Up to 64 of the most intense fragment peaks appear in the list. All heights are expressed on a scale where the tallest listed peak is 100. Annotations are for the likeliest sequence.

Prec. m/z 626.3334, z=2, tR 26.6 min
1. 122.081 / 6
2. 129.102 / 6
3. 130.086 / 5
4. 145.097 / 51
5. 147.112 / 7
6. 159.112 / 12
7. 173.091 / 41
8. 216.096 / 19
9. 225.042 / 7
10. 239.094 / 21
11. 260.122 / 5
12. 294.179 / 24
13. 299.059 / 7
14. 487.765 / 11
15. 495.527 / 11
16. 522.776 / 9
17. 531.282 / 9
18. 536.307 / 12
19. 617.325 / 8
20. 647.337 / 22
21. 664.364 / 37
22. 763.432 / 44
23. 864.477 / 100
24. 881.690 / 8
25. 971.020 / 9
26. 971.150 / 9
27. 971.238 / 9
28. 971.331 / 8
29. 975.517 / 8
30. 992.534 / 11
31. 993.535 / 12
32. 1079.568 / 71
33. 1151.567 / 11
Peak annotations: 147.112 is y1; 294.179 is y2; 536.307 is y4; 664.364 is y5; 763.432 is y6; 864.477 is y7; 992.534 is y8; 1079.568 is y9; 173.091 is b2; 260.122 is b3; 129.102 is y1-H2O; 130.086 is y1-NH3; 647.337 is y5-NH3; 975.517 is y8-NH3; 487.765 is y8-H2O++; 531.282 is y9-H2O++; 145.097 is a2; 617.325 is prec-H2O++; 216.096 is internal SQ; 993.535 is y8 isotope
Possible sequences:
- TASQTVQELFK, secure
Elemental formula: C55H90N14O19 | Error: +1.3 ppm | Explained intensity: 80% | Bond coverage: 8 of 10 | Protein's organism: Spironucleus salmonicida | Measured neutral mass: 1250.652 Da | Order not shown by the fragments: T1-A2, E8-L9

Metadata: The sample was sourced from Spironucleus salmonicida. The sample: extract: native anti-HA co-immunoprecipitation eluate. Enzyme: trypsin. Acquisition was done on Orbitrap Fusion Lumos.